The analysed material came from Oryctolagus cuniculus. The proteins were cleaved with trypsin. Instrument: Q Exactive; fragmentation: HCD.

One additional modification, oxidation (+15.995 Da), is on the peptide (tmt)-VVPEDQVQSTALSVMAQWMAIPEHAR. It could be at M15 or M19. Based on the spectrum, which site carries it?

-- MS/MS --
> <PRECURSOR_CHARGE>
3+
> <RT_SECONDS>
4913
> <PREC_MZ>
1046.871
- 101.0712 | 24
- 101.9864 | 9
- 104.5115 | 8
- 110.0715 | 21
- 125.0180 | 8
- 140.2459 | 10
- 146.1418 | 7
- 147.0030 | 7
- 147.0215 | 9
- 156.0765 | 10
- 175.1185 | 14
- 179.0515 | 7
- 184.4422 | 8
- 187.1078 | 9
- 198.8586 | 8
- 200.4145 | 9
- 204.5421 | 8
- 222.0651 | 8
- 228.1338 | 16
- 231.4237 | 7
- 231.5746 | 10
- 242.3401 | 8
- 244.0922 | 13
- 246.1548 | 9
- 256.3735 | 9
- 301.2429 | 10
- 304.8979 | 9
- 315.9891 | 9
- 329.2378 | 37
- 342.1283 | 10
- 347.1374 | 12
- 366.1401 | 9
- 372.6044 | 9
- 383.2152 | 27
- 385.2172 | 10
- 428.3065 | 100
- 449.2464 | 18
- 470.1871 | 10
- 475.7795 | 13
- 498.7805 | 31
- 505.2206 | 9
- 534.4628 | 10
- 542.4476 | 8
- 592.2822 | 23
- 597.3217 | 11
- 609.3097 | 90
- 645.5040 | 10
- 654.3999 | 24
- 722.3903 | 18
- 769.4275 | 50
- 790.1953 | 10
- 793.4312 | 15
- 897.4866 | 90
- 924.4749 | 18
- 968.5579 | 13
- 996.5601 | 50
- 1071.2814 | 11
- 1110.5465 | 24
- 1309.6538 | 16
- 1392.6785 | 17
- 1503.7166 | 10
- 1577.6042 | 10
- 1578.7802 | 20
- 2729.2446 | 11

The peptide is (tmt)-VVPEDQVQSTALSVM(ox)AQWMAIPEHAR; the site is M15. The evidence from y8 at 924.4749, y9 at 1110.5465 and y11 at 1309.6538 fits M15 and not M19.

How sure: high
Fragment ions:
| m/z | ion |
|---|---|
| 175.1185 | y1 |
| 246.1548 | y2 |
| 383.2152 | y3 |
| 609.3097 | y5 |
| 722.3903 | y6 |
| 793.4312 | y7 |
| 924.4749 | y8 |
| 1110.5465 | y9 |
| 1309.6538 | y11 |
| 329.2378 | b1 |
| 428.3065 | b2 |
| 654.3999 | b4 |
| 769.4275 | b5 |
| 897.4866 | b6 |
| 996.5601 | b7 |
| 592.2822 | y5-NH3 |
| 1392.6785 | y12-CH4SO |
| 1578.7802 | y14-CH4SO |
| 301.2429 | a1 |
| 968.5579 | a7 |
| 187.1078 | internal SV |
| 228.1338 | internal QV |
| 244.0922 | internal DQ |
| 342.1283 | internal PED |
| 347.1374 | internal M(ox)AQ |
| 470.1871 | internal PEDQ |
| 101.0712 | imm. Q |
| 110.0715 | imm. H |